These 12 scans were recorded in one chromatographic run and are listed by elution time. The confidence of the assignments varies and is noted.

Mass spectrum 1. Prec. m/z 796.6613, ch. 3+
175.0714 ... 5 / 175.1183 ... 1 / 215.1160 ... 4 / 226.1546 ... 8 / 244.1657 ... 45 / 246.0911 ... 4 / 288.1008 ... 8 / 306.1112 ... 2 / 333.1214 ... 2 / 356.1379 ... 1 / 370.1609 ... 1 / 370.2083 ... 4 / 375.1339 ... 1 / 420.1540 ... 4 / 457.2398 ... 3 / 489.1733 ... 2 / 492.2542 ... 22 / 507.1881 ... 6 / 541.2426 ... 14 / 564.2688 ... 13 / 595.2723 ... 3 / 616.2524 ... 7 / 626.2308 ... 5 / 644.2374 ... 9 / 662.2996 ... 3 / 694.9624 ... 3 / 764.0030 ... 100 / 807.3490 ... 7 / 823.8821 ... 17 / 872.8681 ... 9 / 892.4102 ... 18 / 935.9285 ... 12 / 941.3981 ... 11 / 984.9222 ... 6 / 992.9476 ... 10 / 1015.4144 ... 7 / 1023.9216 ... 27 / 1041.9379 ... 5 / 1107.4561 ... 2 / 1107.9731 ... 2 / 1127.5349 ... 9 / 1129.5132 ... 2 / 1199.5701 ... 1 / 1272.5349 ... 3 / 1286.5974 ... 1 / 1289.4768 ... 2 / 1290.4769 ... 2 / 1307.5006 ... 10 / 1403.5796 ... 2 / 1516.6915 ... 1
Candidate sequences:
1. SSMNSHMTQSTDNRQQSGS[Phospho]PK (prob. 95%)
PTMs: phosphorylation on S19
Precursor error: -0.4 ppm
Intensity explained: 85%
Order taken from the database: T8-D12, N13-S19, P20-K21
Identified fragments:
175.0714  b2
226.1546  y2-H2O
244.1657  y2
246.0911  int MN
288.1008  b3-H2O
306.1112  b3
333.1214  int SMN
356.1379  int SHM
370.2083  y4-H3PO4
420.1540  b4
457.2398  y5-H3PO4
489.1733  b5-H2O
492.2542  y9-H3PO4++
507.1881  b5
541.2426  y9++
626.2308  b6-H2O
694.9624  y18+++
764.0030  p-H3PO4+++
807.3490  y14++
823.8821  y15-H3PO4++
872.8681  y15++
892.4102  y16-H3PO4++
935.9285  y17-H3PO4++
941.3981  y16++
984.9222  y17++
992.9476  y18-H3PO4++
1023.9216  b19-H3PO4++
1041.9379  y18++
1107.4561  y19++
1199.5701  y11-H3PO4
1286.5974  y12-H3PO4
1289.4768  b12-H2O
1290.4769  b12-NH3
1307.5006  b12

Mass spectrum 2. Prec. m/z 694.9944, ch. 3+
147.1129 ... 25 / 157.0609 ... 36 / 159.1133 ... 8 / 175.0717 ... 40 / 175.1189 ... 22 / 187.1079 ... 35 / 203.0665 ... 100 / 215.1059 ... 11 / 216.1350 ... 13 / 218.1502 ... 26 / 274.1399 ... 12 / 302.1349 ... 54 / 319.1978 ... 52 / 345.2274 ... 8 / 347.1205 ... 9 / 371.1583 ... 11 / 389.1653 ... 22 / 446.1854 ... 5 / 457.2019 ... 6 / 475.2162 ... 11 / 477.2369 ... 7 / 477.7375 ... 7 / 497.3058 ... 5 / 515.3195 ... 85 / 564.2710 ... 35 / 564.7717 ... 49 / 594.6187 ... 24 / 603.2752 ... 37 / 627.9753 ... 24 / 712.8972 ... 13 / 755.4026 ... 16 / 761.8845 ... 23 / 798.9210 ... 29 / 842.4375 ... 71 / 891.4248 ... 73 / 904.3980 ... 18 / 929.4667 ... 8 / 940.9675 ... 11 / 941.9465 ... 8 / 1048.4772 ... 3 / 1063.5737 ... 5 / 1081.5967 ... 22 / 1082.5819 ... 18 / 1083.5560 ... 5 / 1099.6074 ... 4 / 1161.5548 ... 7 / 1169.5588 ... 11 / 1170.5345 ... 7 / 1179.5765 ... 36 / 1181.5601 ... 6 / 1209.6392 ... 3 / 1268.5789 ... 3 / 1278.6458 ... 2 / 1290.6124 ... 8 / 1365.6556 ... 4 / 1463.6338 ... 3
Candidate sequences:
1. SDVSGDSKQPTKGNS[Phospho]PVTAK (prob. 98%)
PTMs: phosphorylation on S15
Precursor error: -0.8 ppm
Intensity explained: 71%
Order taken from the database: S1-D2, S7-Q9, P10-S15, P16-V17
Identified fragments:
147.1129  y1
159.1133  int VS-CO
175.0717  a2
187.1079  int VS
203.0665  b2
216.1350  int SK
218.1502  y2
274.1399  a3
302.1349  b3
319.1978  y3
347.1205  int SGDS
371.1583  b4-H2O
389.1653  b4
446.1854  b5
497.3058  y5-H2O
515.3195  y5
594.6187  y17+++
712.8972  y14-H3PO4++
755.4026  y8-H3PO4
761.8845  y14++
798.9210  y16-H3PO4++
842.4375  y17-H3PO4++
891.4248  y17++
904.3980  b9
940.9675  y18++
1081.5967  y11-H3PO4
1179.5765  y11
1290.6124  y12-NH3

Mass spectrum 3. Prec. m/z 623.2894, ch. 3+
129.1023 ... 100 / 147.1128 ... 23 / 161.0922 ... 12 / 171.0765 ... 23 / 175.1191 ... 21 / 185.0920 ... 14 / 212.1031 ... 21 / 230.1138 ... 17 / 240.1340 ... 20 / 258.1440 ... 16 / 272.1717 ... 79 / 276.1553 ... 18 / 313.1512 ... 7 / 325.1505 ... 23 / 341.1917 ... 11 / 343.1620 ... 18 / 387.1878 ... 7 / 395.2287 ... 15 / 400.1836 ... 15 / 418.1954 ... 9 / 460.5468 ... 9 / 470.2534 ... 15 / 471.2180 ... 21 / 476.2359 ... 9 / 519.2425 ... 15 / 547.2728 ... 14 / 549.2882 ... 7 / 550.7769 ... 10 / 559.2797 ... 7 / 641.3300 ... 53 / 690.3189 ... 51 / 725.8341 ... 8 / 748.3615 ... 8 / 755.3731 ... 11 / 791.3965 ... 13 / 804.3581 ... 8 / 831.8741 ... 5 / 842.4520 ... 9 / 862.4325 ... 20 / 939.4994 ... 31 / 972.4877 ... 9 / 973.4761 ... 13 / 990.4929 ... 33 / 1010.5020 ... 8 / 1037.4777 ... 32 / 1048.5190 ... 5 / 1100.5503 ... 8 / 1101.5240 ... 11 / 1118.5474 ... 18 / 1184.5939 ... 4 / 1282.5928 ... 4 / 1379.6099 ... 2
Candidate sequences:
1. STQTAPSSAPSTGQKS[Phospho]PR (prob. 98%)
PTMs: phosphorylation on S16
Precursor error: -0.5 ppm
Intensity explained: 54%
Order taken from the database: S1-T4, P6-A9, P10-S16
Identified fragments:
161.0922  a2
171.0765  b2-H2O
175.1191  y1
185.0920  int PS
212.1031  int TQ-H2O
230.1138  int TQ
272.1717  y2
341.1917  y3-H3PO4
343.1620  int APSS
400.1836  b4-H2O
418.1954  b4
470.2534  y9-H3PO4++
471.2180  b5-H2O
519.2425  y9++
549.2882  y11-H3PO4++
641.3300  y13-H3PO4++
690.3189  y13++
725.8341  y14++
791.3965  y16-H3PO4++
831.8741  y16-NH3++
842.4520  y8-H3PO4
939.4994  y9-H3PO4
1037.4777  y9
1184.5939  y12-H3PO4

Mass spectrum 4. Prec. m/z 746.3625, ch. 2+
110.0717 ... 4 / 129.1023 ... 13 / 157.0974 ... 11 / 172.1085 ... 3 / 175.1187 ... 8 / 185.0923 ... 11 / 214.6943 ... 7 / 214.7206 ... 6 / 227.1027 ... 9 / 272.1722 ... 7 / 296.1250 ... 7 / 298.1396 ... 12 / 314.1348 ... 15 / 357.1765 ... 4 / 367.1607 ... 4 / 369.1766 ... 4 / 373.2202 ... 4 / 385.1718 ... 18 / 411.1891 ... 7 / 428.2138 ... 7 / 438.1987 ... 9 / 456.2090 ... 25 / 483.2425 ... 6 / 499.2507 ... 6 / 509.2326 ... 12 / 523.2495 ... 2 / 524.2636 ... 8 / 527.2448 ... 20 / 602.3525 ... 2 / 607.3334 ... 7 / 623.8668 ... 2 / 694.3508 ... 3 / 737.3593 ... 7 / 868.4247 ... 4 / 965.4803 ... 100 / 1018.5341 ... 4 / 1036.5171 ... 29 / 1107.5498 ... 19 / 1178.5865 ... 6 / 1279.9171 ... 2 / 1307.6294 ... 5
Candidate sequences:
1. SPEAAAPSSSPHTPR (prob. 75%)
Identified fragments:
110.0717  imm(H)
157.0974  a2
175.1187  y1
185.0923  b2
227.1027  int PE
272.1722  y2
296.1250  b3-H2O
298.1396  int PEA
314.1348  b3
357.1765  a4
367.1607  b4-H2O
369.1766  int PEAA
373.2202  y3
385.1718  b4
428.2138  a5
438.1987  b5-H2O
456.2090  b5
483.2425  y9++
499.2507  a6
509.2326  b6-H2O
527.2448  b6
607.3334  y5
737.3593  p-H2O++
868.4247  y8
965.4803  y9
1036.5171  y10
1107.5498  y11
1178.5865  y12
1307.6294  y13

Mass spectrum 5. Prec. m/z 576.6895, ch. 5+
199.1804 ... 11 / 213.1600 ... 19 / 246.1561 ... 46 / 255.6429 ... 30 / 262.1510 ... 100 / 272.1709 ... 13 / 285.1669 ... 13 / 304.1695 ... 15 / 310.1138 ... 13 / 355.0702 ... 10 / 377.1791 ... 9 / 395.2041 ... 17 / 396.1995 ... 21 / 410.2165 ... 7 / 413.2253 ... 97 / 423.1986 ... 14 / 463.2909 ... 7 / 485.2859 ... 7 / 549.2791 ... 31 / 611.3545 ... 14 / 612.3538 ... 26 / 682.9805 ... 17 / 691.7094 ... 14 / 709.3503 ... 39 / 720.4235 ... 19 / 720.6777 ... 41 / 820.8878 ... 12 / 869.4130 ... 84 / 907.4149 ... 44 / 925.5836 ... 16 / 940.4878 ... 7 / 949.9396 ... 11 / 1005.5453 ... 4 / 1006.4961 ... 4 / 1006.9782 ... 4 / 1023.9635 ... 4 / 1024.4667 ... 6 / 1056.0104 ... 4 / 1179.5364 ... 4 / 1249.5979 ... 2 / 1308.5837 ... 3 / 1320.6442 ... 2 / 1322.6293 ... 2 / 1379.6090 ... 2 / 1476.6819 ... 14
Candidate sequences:
1. QRQPPLLGDHPAEYGEGR[Methyl]GFPSVDSR (prob. 20%)
2. QRQPPLLGDHPAE[Methyl]YGEGRGFPSVDSR (prob. 10%)
3. QRQPPLLGDHPAEYGE[Methyl]GRGFPSVDSR (prob. 10%)
Same sequence; the site is what is uncertain.
Identified fragments (best match):
255.6429  b4++
262.1510  y2
285.1669  b2
304.1695  b5++
310.1138  int GDH
377.1791  y3
396.1995  b3-NH3
413.2253  b3
423.1986  int LGDH
682.9805  y19+++
720.6777  y20+++
820.8878  y15++
869.4130  y16++
1005.5453  b9
1023.9635  y19++
1024.4667  y19++ isotope

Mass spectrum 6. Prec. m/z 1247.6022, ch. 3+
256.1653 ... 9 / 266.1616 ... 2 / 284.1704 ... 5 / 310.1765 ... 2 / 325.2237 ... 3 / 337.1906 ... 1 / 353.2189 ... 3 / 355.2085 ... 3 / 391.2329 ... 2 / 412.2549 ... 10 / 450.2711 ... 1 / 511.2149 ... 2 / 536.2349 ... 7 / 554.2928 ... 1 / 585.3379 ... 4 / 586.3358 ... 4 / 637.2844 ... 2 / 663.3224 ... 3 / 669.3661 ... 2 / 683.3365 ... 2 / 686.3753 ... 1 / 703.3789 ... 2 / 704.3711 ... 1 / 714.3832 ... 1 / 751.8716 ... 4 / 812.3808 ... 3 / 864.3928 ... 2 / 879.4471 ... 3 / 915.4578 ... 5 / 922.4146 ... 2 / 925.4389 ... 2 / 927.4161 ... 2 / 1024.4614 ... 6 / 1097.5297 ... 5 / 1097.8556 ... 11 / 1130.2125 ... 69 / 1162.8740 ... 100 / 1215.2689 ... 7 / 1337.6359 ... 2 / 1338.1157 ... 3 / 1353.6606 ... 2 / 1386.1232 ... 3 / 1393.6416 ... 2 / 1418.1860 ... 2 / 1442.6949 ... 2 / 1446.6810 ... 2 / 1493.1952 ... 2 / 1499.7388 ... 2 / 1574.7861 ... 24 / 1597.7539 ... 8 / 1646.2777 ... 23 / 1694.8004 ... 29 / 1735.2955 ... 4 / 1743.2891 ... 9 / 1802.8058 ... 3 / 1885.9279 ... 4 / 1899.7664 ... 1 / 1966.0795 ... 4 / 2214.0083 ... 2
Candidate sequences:
1. AAIPPPVYEEPDRPRS[Phospho]PTGPSNSFLANMGGTVAHK (prob. 75%)
Identified fragments:
256.1653  b3
266.1616  y2-H2O
284.1704  y2
325.2237  a4
353.2189  b4
355.2085  y3
391.2329  int PPPV
450.2711  b5
669.3661  y7
683.3365  int PPPVYE
879.4471  b16-H3PO4++
1337.6359  y25++
1393.6416  y26-NH3++
1597.7539  y29++
1646.2777  y30++
1694.8004  y31++
1743.2891  y32++
1885.9279  y19

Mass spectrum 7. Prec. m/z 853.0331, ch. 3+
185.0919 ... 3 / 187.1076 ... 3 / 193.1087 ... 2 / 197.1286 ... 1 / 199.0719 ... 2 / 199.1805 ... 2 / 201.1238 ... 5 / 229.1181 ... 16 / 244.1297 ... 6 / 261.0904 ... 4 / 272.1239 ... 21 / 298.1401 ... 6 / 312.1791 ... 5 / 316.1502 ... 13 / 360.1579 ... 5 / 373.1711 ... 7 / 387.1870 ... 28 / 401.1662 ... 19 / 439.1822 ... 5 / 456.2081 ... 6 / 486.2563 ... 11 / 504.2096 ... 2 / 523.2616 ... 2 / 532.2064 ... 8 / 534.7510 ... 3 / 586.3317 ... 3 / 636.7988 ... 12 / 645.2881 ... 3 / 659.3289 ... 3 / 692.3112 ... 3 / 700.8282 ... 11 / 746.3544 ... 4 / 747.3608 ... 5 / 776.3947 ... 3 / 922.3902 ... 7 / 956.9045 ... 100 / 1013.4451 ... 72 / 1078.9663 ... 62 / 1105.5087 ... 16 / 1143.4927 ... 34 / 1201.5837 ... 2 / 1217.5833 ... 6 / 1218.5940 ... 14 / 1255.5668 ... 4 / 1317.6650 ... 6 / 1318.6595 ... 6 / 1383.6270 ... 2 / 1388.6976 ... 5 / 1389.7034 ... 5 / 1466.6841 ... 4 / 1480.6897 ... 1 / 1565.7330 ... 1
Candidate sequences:
1. GDVEMLCGGPPCQGFS[Dehydrated]GM[Oxidation]NRFNSR (prob. 30%)
Identified fragments:
201.1238  int VE-CO
229.1181  int VE
244.1297  a3
261.0904  int EM
272.1239  b3
360.1579  int VEM
373.1711  a4
401.1662  b4
504.2096  a5
523.2616  y4
532.2064  b5
645.2881  b6
956.9045  y18++
1013.4451  y19++
1078.9663  y20++
1143.4927  y21++

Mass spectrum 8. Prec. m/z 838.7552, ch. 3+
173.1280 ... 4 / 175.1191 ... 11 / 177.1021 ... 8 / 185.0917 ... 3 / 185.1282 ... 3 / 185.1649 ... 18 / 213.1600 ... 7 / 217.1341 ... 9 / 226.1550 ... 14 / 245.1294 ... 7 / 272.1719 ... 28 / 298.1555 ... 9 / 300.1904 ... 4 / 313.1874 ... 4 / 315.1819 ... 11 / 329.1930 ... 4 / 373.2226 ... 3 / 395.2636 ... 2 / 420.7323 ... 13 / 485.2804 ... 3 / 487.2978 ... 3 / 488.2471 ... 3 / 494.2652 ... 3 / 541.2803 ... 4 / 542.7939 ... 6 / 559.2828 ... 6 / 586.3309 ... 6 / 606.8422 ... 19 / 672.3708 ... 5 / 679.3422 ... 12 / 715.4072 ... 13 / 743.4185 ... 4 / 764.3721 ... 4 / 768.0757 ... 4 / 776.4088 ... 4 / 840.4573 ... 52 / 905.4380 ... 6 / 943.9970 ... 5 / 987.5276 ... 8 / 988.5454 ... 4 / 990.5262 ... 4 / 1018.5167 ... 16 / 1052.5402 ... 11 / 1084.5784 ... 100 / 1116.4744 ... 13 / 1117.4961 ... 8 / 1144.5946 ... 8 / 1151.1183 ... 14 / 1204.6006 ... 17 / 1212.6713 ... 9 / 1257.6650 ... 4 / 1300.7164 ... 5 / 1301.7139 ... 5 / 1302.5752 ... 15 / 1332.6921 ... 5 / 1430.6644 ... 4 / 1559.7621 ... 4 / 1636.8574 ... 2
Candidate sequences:
1. KPSPAES[Phospho]PELWKPFPAIASEPR (prob. 90%)
PTMs: phosphorylation on S7
Precursor error: +3.3 ppm
Intensity explained: 72%
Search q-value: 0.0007
Order taken from the database: K1-P2, P4-W11, P15-A16, S19-E20
Identified fragments:
175.1191  y1
185.0917  int PS
185.1282  int AI
217.1341  int PF-CO
226.1550  b2
245.1294  int PF
272.1719  y2
313.1874  b3
315.1819  int WK
373.2226  int KPF
420.7323  y8++
488.2471  y4
494.2652  y9++
542.7939  y10++
559.2828  y5
606.8422  y11++
672.3708  y6
679.3422  b7-H3PO4
764.3721  b13++
840.4573  y8
905.4380  b9-H3PO4
987.5276  y9
1018.5167  b10-H3PO4
1052.5402  y19-H3PO4++
1084.5784  y10
1144.5946  y21-H3PO4++
1204.6006  b11-H3PO4
1212.6713  y11
1302.5752  b11
1332.6921  b12-H3PO4
1430.6644  b12

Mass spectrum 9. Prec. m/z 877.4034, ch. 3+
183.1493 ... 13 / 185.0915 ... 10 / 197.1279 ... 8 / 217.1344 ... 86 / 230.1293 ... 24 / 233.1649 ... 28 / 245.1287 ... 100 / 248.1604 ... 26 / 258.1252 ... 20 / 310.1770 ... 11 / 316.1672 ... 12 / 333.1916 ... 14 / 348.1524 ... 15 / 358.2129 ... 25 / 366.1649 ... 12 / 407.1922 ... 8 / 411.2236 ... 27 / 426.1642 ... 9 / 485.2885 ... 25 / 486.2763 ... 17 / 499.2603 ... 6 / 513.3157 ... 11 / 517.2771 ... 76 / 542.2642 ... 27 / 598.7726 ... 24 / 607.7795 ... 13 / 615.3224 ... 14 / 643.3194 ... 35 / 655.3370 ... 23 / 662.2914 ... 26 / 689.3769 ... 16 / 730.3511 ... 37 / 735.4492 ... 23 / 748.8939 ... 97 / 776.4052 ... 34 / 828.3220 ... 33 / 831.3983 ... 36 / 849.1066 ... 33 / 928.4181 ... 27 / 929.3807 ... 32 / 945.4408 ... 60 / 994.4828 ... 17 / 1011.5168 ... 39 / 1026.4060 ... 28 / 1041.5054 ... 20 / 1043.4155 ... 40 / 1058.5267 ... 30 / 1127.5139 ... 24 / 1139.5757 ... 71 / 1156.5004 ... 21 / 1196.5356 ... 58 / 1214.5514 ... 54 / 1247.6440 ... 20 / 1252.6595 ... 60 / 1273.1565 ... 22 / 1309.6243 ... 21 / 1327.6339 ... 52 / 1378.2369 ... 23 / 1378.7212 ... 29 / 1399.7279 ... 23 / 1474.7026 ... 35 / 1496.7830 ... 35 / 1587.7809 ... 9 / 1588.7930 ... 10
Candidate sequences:
1. YFDVHPEPAASLFLNTSGS[Phospho]PSWK (prob. 70%)
2. YFDVHPEPAASLFLNTS[Phospho]GSPSWK (prob. 30%)
Same sequence; the site is what is uncertain.
Identified fragments (best match):
185.0915  int PS
316.1672  y2-NH3
333.1916  y2
426.1642  b3
499.2603  y4-H2O
517.2771  y4
598.7726  b11-H2O++
607.7795  b11++
643.3194  y6-H3PO4
662.2914  b5
730.3511  y7-H3PO4
828.3220  y7
831.3983  y8-H3PO4
929.3807  y8
945.4408  b17++
1026.4060  y9-NH3
1043.4155  y9
1058.5267  y10-H3PO4
1127.5139  b10
1156.5004  y10
1196.5356  b11-H2O
1214.5514  b11
1309.6243  b12-H2O
1327.6339  b12
1474.7026  b13
1587.7809  b14
1588.7930  b14 isotope

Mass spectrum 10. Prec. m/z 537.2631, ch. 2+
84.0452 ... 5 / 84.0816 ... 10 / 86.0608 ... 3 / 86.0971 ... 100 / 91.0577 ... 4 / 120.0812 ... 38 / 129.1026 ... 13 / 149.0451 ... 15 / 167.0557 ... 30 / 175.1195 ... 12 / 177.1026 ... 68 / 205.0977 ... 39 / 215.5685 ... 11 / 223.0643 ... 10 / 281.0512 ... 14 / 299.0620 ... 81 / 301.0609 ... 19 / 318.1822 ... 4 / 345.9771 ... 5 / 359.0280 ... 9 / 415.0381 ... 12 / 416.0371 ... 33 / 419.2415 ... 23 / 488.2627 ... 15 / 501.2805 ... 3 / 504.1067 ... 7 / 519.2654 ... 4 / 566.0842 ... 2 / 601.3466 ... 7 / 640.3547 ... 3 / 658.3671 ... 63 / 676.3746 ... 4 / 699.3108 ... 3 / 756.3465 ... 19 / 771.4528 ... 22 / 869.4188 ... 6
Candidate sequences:
1. GFLGLS[Phospho]PFR (prob. 99%)
PTMs: phosphorylation on S6
Precursor error: +0.9 ppm
Intensity explained: 57%
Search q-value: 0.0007
Order taken from the database: G1-F2, G4-S6, P7-F8
Identified fragments:
86.0971  imm(L/I)
120.0812  imm(F)
175.1195  y1
177.1026  a2
205.0977  b2
318.1822  b3
419.2415  y3
488.2627  y4-H3PO4
601.3466  y5-H3PO4
658.3671  y6-H3PO4
756.3465  y6
771.4528  y7-H3PO4

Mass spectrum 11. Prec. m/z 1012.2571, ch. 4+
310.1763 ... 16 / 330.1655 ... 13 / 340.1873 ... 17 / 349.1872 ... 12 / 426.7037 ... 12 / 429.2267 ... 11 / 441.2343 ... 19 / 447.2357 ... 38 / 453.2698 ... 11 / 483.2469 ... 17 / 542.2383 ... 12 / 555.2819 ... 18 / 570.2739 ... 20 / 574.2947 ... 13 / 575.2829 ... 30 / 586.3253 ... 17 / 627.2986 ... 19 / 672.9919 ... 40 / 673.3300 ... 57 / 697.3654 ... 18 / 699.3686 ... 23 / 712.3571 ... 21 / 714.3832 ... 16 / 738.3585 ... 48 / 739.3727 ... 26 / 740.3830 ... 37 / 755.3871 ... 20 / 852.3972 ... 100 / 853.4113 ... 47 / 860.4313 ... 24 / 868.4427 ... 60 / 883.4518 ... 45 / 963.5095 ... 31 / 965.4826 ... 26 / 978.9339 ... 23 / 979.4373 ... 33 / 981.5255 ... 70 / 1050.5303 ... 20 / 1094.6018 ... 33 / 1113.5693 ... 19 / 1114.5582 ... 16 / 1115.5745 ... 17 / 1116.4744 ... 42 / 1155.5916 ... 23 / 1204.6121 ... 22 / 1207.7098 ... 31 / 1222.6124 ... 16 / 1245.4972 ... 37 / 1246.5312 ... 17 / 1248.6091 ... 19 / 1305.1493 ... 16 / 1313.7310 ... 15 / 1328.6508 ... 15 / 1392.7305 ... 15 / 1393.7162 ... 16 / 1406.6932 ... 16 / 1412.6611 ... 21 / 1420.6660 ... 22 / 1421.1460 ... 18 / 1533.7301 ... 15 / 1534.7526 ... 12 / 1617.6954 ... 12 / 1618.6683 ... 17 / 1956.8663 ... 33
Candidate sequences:
1. IIPTLEEGLQLPSPTATSQLPLESDAVEC[Trioxidation]LNYQHYK (prob. 40%)
Identified fragments:
310.1763  y2
330.1655  int LES
340.1873  int PLE
426.7037  y6++
429.2267  y3-H2O
441.2343  int PTLE
447.2357  y3
453.2698  int LPLE
483.2469  y7++
570.2739  int PTLEE
575.2829  y4
627.2986  int PTLEEG
738.3585  y5
852.3972  y6
853.4113  y22+++
965.4826  y7
978.9339  y16++
979.4373  y16++ isotope
1094.6018  b10
1116.4744  y8
1207.7098  b11
1617.6954  y13
1956.8663  y16

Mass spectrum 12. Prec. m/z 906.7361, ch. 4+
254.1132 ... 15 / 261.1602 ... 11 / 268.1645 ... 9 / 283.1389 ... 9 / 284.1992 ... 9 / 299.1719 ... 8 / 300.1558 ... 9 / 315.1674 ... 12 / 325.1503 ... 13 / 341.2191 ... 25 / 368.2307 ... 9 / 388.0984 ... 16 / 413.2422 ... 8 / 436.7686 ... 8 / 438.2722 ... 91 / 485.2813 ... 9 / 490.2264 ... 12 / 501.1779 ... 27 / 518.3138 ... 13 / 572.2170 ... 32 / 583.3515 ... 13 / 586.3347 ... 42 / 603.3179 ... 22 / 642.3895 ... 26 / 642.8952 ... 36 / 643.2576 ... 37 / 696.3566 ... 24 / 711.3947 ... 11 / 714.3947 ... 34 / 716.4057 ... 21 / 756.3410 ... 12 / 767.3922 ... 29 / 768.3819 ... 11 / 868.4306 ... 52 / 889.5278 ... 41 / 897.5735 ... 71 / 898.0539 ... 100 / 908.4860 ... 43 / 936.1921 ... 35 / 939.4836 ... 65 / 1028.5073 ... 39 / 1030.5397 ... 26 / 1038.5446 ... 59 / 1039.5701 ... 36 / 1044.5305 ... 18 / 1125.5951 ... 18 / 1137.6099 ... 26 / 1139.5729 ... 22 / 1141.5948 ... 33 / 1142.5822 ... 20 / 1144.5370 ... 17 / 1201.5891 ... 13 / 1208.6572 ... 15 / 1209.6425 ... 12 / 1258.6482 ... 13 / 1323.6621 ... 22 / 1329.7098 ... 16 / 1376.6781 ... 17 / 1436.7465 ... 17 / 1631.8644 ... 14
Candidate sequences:
1. VVLAEAAGMDALP[Oxidation]SSAFLLSNLLDAVVATAEEPPPK via the M+1 peak (prob. 55%)
2. VVLAEAAGM[Oxidation]DALPSSAFLLSNLLDAVVATAEEPPPK via the M+1 peak (prob. 35%)
Same sequence; the site is what is uncertain.
Identified fragments (best match):
284.1992  int VLA
300.1558  int DAL
315.1674  int LSN
341.2191  y3
413.2422  int VLAE
438.2722  y4
583.3515  b6
696.3566  y6
711.3947  b8
767.3922  y7
868.4306  y8
939.4836  y9
1028.5073  b11
1038.5446  y10
1137.6099  y11
1141.5948  b12
1208.6572  y12
1323.6621  y13
1436.7465  y14

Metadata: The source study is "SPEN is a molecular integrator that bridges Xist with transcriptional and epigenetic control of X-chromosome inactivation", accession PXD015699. Species sampled: Mus musculus. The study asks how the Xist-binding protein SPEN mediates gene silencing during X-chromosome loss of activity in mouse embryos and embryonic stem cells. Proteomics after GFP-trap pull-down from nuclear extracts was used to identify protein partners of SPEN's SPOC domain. Nuclear extracts from 50 million cells, sonication and Benzonase digestion, overnight GFP-trap magnetic agarose immunoprecipitation, five washes. Recorded for this sample: material: nuclear extract; extract: GFP-trap immunoprecipitate. Proteins were proteolysed with trypsin. Instrument and fragmentation method: Q Exactive HF-X, HCD.